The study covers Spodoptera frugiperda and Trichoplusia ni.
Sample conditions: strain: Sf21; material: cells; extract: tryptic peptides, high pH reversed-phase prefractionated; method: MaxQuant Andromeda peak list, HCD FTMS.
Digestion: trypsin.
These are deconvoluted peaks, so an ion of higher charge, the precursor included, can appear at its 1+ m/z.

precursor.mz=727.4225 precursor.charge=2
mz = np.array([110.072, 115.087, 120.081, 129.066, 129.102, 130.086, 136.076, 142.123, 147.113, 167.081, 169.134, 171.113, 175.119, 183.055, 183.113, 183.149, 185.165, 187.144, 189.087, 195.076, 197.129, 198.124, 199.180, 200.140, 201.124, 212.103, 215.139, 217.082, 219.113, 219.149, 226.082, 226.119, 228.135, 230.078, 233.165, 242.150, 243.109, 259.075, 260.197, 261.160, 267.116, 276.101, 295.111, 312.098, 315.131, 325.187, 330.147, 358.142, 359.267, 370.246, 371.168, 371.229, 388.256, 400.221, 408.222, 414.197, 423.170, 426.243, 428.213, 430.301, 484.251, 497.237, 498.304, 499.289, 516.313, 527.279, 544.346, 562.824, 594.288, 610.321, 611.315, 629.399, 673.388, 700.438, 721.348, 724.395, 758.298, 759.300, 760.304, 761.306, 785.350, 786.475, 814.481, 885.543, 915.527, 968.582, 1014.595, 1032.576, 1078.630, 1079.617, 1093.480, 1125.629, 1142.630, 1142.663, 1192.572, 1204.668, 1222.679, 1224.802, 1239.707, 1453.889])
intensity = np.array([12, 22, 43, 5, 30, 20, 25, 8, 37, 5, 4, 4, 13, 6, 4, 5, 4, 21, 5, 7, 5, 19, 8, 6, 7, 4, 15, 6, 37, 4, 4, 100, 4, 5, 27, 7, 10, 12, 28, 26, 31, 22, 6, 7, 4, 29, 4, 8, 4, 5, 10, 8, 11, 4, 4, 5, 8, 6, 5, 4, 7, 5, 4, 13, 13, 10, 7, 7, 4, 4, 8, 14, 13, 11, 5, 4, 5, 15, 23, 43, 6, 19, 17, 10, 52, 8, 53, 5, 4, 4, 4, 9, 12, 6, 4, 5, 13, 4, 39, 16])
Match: ITPQVTNALQQLK
Probability correct: 99%
Error: +0.3 ppm; Backbone bonds with an ion: 11 of 12; Order not shown by the fragments: I1-T2
Peak identities: 129.10 y1-H2O, 130.09 y1-NH3, 147.11 y1, 187.14 a2, 197.13 b2-H2O, 215.14 b2, 260.20 y2, 325.19 internal PQV, 370.25 y3-H2O, 371.23 y3-NH3, 388.26 y3, 400.22 internal TNAL, 498.30 y4-H2O, 499.29 y4-NH3, 516.31 y4, 562.82 y10-H2O²⁺, 611.32 internal PQVTNA, 629.40 y5, 700.44 y6, 814.48 y7, 915.53 y8, 1014.60 y9, 1125.63 y10-NH3, 1142.66 y10, 1222.68 y11-NH3, 1239.71 y11